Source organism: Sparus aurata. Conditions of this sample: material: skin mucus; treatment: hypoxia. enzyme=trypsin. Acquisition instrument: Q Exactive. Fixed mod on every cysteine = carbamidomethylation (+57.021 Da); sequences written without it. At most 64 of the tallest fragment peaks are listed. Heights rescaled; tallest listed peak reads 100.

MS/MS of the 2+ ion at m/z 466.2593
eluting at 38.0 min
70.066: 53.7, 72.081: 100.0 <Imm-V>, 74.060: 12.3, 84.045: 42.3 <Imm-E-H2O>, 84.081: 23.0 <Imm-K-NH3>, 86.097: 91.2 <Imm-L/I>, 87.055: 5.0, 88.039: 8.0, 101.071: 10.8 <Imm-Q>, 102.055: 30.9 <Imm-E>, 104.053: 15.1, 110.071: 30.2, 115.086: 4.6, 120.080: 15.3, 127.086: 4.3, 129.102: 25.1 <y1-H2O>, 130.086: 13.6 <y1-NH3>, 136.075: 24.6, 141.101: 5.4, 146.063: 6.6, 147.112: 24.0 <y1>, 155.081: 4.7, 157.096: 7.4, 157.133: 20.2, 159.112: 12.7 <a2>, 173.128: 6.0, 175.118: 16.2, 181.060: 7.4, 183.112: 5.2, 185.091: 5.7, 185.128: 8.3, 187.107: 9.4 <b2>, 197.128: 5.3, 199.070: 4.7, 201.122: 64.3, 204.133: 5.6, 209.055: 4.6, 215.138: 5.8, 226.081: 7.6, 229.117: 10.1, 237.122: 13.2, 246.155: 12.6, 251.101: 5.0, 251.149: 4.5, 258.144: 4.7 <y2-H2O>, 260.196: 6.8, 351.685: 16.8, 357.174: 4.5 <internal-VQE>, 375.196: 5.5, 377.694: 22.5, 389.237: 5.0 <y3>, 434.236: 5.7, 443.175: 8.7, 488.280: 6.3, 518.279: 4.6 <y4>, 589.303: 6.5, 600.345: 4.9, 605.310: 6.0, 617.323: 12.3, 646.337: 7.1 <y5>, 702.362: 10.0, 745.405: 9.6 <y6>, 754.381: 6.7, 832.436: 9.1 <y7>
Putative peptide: VSVQELEK
Conf.: 0.98
Modified residues: none | Elemental formula: C40H70N10O15 | Theoretical neutral mass: 930.5022 Da | Intensity explained: 45% | Bonds covered: 6 of 7 | Taxon: Sparus aurata | Measured neutral mass: 930.504 Da | Order not shown by the fragments: L6-E7